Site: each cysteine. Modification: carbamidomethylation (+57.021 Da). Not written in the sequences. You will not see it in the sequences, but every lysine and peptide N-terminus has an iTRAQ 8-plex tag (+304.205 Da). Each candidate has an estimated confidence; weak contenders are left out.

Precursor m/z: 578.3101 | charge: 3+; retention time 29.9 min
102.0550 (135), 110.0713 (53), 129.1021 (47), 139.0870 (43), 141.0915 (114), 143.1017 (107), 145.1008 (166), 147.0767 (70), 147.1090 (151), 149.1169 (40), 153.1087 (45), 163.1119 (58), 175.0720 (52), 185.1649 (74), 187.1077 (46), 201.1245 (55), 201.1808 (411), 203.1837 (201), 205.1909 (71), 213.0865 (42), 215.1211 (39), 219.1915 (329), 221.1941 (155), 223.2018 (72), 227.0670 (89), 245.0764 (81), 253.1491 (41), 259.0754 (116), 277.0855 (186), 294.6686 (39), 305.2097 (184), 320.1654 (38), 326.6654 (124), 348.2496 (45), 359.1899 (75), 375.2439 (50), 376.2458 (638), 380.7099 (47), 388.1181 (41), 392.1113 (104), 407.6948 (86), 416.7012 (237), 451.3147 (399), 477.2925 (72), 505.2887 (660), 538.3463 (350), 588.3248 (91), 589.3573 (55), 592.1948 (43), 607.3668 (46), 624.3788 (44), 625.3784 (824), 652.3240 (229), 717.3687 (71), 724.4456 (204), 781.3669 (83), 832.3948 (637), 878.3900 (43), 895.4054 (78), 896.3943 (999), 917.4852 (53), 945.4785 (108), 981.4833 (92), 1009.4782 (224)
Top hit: AEM[Oxidation]EDLVSSK
Estimated probability: 99%
Theoretical neutral mass: 1731.9174 Da
Mass error: -5.2 ppm
Matched intensity: 67%
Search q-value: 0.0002
Annotated peaks: y1 +K = 451.3147; y2 +S = 538.3463; y3 +S = 625.3784; y4 +V = 724.4456; b1 +A = 376.2458; b2 +E = 505.2887; b3 +M[Oxidation] = 652.3240; b4 +E = 781.3669; b5 +D = 896.3943; b6 +L = 1009.4782; y3-H2O = 607.3668; b3-CH4SO = 588.3248; b4-CH4SO = 717.3687; b5-CH4SO = 832.3948; b6-CH4SO = 945.4785; a1 = 348.2496; a2 = 477.2925; a6 = 981.4833; internal SS-CO = 147.0767; internal SS = 175.0720; internal VS = 187.1077; internal ED-H2O = 227.0670; internal ED = 245.0764; internal EM[Oxidation]-H2O = 259.0754; internal EM[Oxidation] = 277.0855; internal M[Oxidation]ED = 392.1113; Imm-E = 102.0550; intact tag = 305.2097

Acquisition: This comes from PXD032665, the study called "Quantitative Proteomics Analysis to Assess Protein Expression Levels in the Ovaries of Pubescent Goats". Species sampled: Capra hircus. Experimental condition: strain: Anhui white goat; material: ovary; itraq mix: prepubertal and pubertal ovaries. Digestion of the proteins employed trypsin. Instrument used: Q Exactive HF.